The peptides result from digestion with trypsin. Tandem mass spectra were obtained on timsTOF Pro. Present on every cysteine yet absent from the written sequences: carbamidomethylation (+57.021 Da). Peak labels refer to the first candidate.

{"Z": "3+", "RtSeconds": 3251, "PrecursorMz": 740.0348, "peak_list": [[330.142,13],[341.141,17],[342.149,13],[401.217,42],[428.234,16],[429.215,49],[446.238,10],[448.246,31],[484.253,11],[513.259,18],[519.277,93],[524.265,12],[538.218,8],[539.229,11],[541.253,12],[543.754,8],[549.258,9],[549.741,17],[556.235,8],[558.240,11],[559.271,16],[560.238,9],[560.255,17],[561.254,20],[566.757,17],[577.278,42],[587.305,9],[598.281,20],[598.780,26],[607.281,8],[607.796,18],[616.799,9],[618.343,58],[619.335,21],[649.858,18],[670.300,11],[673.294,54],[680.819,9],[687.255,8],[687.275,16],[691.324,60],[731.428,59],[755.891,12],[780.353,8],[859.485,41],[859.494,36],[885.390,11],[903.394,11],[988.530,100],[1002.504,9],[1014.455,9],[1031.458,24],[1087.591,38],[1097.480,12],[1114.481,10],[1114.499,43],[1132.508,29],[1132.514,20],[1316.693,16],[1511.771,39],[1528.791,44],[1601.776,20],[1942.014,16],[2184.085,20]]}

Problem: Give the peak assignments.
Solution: 448.246 y4; 519.277 y5 +A; 618.343 y6 +V; 731.428 y7 +L; 859.485 y8 +Q; 988.530 y9 +E; 1087.591 y10 +V; 1316.693 y12 +QT; 1528.791 y14 +PD; 330.142 b3 +[Gln->pyro-Glu]-QAF; 429.215 b4 +V; 649.858 y12-18(2+); 1511.771 y14-17; 755.891 y14-18(2+); 558.240 b5-18; 401.217 a4; 670.300 internal PDQTVE

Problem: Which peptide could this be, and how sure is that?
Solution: [Gln->pyro-Glu]-QAFVM[Oxidation]NPDQTVEQLVAETAK, probability 90%

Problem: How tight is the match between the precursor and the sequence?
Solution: The calculated value is m/z 740.0281, and the resulting error is +9.1 ppm.

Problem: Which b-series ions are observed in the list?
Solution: b3 and b4.